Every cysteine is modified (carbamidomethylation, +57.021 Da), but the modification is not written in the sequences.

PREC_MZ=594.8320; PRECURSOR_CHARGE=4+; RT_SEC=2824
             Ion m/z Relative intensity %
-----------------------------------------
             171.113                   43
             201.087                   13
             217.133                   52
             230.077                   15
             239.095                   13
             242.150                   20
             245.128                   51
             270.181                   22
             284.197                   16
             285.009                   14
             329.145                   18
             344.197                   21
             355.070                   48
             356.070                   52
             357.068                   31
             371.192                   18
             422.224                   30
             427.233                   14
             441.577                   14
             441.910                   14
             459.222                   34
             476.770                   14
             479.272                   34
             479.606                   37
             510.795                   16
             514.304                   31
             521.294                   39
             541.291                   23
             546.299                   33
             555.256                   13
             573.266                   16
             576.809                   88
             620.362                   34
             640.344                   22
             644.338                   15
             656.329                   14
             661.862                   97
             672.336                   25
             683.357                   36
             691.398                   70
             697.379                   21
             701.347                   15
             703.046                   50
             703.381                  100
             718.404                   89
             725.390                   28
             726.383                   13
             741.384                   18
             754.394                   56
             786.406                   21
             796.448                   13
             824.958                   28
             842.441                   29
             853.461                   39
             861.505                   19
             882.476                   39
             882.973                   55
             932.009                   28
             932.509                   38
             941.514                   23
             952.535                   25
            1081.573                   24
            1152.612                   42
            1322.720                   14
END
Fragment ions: y20+++ isotope (703.381) | y12++ (661.862) | y13++ (718.404) | y11++ (576.809) | y7 (754.394) | y17++ isotope (882.973) | internal PF-CO (217.133) | internal PF (245.128) | y20+++ (703.046) | b2 (171.113) | y11 (1152.612) | y17++ (882.476) | y8 (853.461) | y18++ isotope (932.509) | y13+++ isotope (479.606) | y6 (683.357) | internal PFVD (459.222) | y13+++ (479.272) | y5 (546.299) | b5 (514.304) | internal AHGR (422.224) | b9 (842.441) | y18++ (932.009) | y16++ (824.958) | y9 (952.535) | y10 (1081.573) | b10 (941.514) | y10++ (541.291) | b3 (270.181) | internal VPF (344.197) | internal K[Acetyl]A (242.150) | internal VDGG (329.145) | internal K[Acetyl]AE (371.192) | internal IK[Acetyl] (284.197) | internal PFVDGG (573.266) | internal DGG (230.077) | y9++ (476.770) | y12 (1322.720) | y8++ (427.233) | y12+++ isotope (441.910) | y12+++ (441.577) | y15++ (796.448) | internal AE (201.087)
Sequence: IGVPFVDGGVIK[Acetyl]AEVVAHGRGEK, fairly high, 90%
Modified residues: acetylation on K12
Chemical formula: C107H174N30O31
Monoisotopic mass: 2375.2961 Da
Mass error: +1.2 ppm
Matched intensity: 73%
Backbone bonds with an ion: 16 of 22
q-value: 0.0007
Measured neutral mass: 2375.299 Da
Order taken from the database: I1-G2, P4-F5, G19-K23

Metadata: Sample conditions: method: data-dependent acquisition. The digest was prepared with trypsin. Fragmentation = HCD.